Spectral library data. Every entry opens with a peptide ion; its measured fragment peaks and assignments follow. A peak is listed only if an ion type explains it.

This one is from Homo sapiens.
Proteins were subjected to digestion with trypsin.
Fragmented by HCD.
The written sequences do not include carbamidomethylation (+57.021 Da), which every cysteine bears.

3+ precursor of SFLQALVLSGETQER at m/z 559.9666
> 120.0813	0.63 (imm(F))
> 173.1287	0.08 (int LS-CO)
> 175.1194	0.31 (y1)
> 185.1289	0.08 (int AL)
> 187.0718	0.07 (int GE)
> 201.1239	0.16 (int LS)
> 207.1133	0.63 (a2)
> 235.1075	0.24 (b2)
> 242.1508	0.18 (int LQ)
> 313.1880	0.23 (int LQA)
> 348.1931	0.09 (b3)
> 432.2191	0.10 (y3)
> 476.2538	0.07 (b4)
> 529.2766	0.16 (b5-H2O)
> 533.2695	0.38 (y4)
> 547.2898	0.20 (b5)
> 660.3734	0.18 (b6)
> 662.3116	0.15 (y5)
> 719.3328	0.60 (y6)
> 759.4428	0.09 (b7)
> 788.3594	0.12 (y7-H2O)
> 789.3404	0.07 (y7-NH3)
> 806.3653	1.00 (y7)
> 901.4416	0.08 (y8-H2O)
> 919.4489	0.38 (y8)
> 1018.5182	0.11 (y9)
ID confidence: very strong

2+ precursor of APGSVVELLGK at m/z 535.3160
> 84.0452	0.16 (imm(E-H2O))
> 84.0815	0.32 (imm(K-NH3))
> 86.0972	1.00 (imm(L/I))
> 102.0558	0.12 (imm(E))
> 127.0868	0.07 (int PG-CO)
> 129.1027	0.28 (y1-H2O)
> 130.0867	0.15 (y1-NH3)
> 141.1027	0.42 (a2)
> 147.1132	0.25 (y1)
> 155.0819	0.20 (int PG)
> 169.0976	0.21 (b2)
> 186.1241	0.08 (y2-H2O)
> 204.1349	0.28 (y2)
> 226.1192	0.09 (b3)
> 242.1141	0.10 (int PGS)
> 317.2200	0.13 (y3)
> 341.1843	0.07 (int PGSV)
> 430.3029	0.10 (y4)
> 490.7923	0.13 (y10-H2O++)
> 499.7988	0.62 (y10++)
> 559.3468	0.10 (y5)
> 658.4150	0.22 (y6)
> 757.4789	0.10 (y7)
> 844.5150	0.12 (y8)
> 901.5358	0.31 (y9)
ID confidence: very strong

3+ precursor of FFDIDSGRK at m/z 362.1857
> 84.0815	0.06 (imm(K-NH3))
> 86.0972	0.35 (imm(L/I))
> 88.0400	0.03 (imm(D))
> 120.0813	1.00 (imm(F))
> 129.1027	0.05 (y1-H2O)
> 130.0870	0.02 (y1-NH3)
> 147.1133	0.04 (y1)
> 201.1239	0.19 (int DI-CO)
> 224.1380	0.06 (y4++)
> 229.1191	0.04 (int DI)
> 235.1082	0.05 (int FD-CO)
> 263.1035	0.06 (int FD)
> 267.1497	0.07 (a2)
> 281.6520	0.01 (y5++)
> 338.1933	0.03 (y6++)
> 360.2368	0.03 (y3)
> 376.1882	0.01 (int FDI)
> 395.7068	0.04 (y7++)
> 410.1738	0.01 (b3)
> 447.2686	0.11 (y4)
> 469.2400	0.02 (y8++)
> 544.2858	0.01 (y5-H2O)
> 562.2954	0.19 (y5)
> 675.3782	0.04 (y6)
> 790.4090	0.03 (y7)
ID confidence: very strong

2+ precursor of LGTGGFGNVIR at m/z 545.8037
> 86.0972	1.00 (imm(L/I))
> 120.0812	0.16 (imm(F))
> 141.0662	0.03 (int GT-H2O)
> 143.1184	0.05 (a2)
> 159.0771	0.07 (int GT)
> 171.1132	0.12 (b2)
> 175.1196	0.20 (y1)
> 271.1761	0.05 (y2-NH3)
> 288.2036	0.06 (y2)
> 451.7465	0.04 (y9-H2O++)
> 452.2468	0.04 (y9-H2O++ isotope)
> 480.2590	0.14 (y10-H2O++)
> 501.3158	0.04 (y4)
> 558.3374	0.18 (y5)
> 705.4071	0.09 (y6)
> 762.4269	0.13 (y7)
> 819.4494	0.16 (y8)
> 920.5002	0.04 (y9)
> 977.5213	0.07 (y10)
ID confidence: very strong